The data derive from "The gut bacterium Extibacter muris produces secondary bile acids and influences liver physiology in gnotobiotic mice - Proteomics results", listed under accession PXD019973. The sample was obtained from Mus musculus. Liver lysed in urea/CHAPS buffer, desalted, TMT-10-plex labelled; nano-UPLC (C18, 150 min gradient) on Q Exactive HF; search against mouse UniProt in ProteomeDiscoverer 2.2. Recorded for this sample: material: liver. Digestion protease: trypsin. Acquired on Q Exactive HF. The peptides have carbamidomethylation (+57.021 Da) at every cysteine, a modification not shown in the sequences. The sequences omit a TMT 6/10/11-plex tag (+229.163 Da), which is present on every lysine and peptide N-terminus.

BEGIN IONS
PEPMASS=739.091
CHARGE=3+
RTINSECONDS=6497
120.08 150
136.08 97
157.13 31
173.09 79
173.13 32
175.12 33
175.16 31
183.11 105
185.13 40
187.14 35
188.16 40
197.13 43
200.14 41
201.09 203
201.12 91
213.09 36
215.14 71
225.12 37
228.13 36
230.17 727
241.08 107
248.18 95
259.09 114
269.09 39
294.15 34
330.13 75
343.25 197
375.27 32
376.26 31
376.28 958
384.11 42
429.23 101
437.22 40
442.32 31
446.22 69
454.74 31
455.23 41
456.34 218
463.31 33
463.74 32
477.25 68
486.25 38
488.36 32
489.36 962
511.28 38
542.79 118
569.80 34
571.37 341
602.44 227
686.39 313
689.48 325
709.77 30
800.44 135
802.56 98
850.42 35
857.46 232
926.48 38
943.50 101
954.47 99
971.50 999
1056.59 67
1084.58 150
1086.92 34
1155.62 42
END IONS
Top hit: LLDDNGNIAEELSILK
Posterior probability: 99%
Formula: C92[13C]8H169N21[15N]2O32
Share of listed intensity explained: 81%
Cleavages seen: 14 of 15
From protein: Selenoprotein F (Selenof, Q9ERR7)
Stretches of unproven order: none
Matched peaks: y1 = 376.28, y2 = 489.36, y3 = 602.44, y4 = 689.48, y5 = 802.56, b1 = 343.25, b2 = 456.34, b3 = 571.37, b4 = 686.39, b5 = 800.44, b6 = 857.46, b7 = 971.50, b8 = 1084.58, b9 = 1155.62, b7-NH3 = 954.47, a7 = 943.50, a8 = 1056.59, internal-IA-CO = 157.13, internal-AE-CO = 173.09, internal-LS-CO = 173.13, internal-LS-H2O = 183.11, internal-IA = 185.13, internal-NI-CO = 200.14, internal-AE = 201.09, internal-LS = 201.12, internal-NI = 228.13, internal-EE-H2O = 241.08, internal-EE = 259.09, internal-AEE = 330.13, intact tag = 230.17